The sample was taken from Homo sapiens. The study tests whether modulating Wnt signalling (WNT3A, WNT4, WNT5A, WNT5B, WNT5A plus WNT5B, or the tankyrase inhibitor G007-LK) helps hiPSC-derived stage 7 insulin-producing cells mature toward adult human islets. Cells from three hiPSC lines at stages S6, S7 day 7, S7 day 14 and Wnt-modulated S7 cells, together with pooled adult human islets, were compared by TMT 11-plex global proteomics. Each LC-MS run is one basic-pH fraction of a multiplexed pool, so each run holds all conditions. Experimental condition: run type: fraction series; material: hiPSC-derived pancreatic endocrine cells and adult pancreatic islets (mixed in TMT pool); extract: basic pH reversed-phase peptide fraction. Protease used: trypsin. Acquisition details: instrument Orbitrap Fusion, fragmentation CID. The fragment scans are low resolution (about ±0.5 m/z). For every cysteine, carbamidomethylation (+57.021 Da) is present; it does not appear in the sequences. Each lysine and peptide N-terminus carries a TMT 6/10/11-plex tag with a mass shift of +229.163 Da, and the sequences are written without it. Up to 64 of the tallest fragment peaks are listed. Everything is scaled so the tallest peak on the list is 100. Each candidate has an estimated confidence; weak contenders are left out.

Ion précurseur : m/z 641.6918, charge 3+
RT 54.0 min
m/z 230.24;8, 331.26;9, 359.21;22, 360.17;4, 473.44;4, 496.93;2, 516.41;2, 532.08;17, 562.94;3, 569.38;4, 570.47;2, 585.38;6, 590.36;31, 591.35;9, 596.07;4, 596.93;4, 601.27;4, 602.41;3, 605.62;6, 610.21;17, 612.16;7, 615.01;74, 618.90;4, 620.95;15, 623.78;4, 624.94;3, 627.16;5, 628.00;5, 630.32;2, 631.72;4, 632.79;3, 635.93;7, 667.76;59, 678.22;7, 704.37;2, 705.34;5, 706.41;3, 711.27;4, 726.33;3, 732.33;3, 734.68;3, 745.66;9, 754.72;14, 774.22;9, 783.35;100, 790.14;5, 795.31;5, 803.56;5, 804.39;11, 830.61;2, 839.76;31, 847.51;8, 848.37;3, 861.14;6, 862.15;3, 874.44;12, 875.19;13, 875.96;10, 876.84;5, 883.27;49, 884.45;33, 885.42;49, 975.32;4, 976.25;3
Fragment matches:
y12^2 783.35
b7^2 667.76
y6 590.36
b11^2 839.76
b1 359.21
b6^2 610.21
y8^2 532.08
b9^2 754.72
b12^2 875.19
b10^2 804.39
b9-H2O^2 745.66
y6 iso1 591.35
a1 331.26
y7 705.34
b3 569.38
b1 iso1 360.17
y7 iso1 706.41
b4 732.33
b3 iso1 570.47
Suggested sequence: EPLYEKDSSVAAR
Probability: 99%
PTMs: only the fixed ones
Chemical formula: C79[13C]8H141N19[15N]2O27
Monoisotopic mass: 1922.0515 Da
Precursor mass error: +1.1 ppm
Matched intensity: 47%
Bond coverage: 10 of 12
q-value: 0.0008
Taxon: Homo sapiens